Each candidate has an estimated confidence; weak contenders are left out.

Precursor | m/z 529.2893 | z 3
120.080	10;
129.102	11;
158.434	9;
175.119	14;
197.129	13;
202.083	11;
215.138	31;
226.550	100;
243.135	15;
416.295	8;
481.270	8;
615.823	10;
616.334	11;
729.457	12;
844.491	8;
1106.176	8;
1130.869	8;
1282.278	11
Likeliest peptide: ELISNANDALEKLR
Match probability: 90%
Formula: C67H116N20O24; Theoretical neutral mass: 1584.8471 Da; Error: -0.7 ppm; Intensity explained: 33%; Bond coverage: 6 of 13; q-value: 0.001
Explained peaks: 175.119 -> y1 | 215.138 -> a2 | 243.135 -> b2 | 416.295 -> y3 | 615.823 -> y11++ | 729.457 -> y6 | 844.491 -> y7

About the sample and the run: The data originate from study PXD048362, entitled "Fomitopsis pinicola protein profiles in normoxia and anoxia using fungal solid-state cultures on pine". The sample was obtained from Fomitopsis pinicola. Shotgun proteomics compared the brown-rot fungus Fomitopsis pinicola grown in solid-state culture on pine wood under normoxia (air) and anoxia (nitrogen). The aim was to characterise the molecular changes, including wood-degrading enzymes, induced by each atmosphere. Enzyme used for proteolysis: trypsin. MS/MS acquired on Orbitrap Exploris 480.